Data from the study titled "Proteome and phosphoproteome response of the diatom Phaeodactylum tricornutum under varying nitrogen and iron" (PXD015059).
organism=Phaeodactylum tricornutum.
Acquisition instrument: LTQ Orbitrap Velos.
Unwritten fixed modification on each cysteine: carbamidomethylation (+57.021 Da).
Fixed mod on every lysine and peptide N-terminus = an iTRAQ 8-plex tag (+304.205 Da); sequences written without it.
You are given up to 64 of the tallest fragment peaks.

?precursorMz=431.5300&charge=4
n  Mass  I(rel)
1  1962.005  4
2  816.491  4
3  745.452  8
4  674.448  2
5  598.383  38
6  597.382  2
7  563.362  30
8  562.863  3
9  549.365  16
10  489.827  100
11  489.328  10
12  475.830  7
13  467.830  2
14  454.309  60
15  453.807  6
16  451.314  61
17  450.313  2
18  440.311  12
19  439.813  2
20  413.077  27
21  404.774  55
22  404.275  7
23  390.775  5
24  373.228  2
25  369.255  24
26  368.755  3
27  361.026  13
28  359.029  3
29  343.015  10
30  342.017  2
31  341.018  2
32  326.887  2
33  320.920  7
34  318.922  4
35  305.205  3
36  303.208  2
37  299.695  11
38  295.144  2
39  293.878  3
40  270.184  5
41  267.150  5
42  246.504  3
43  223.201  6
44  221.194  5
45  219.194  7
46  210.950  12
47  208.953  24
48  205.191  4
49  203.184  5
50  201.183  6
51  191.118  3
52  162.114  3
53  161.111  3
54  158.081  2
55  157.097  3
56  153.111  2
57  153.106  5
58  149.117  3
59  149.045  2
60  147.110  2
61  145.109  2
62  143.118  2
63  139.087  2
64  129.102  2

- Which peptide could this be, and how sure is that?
  KAVAFFK (99%)

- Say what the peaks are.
  internal-FF-CO 267.150 | internal-FF 295.144 | y2 2+ 299.695 | intact tag 305.205 | b1 2+ 369.255 | y3 2+ 373.228 | b2 2+ 404.774 | y1 451.314 | b3 2+ 454.309 | b4 2+ 489.827 | b5 2+ 563.362 | y2 598.383 | y3 745.452 | y4 816.491

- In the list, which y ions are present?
  y1, y2, y3 and y4.

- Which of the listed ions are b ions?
  b1, b2, b3, b4 and b5.

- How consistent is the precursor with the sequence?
  m/z (calc) = 431.5313; error = -3.0 ppm.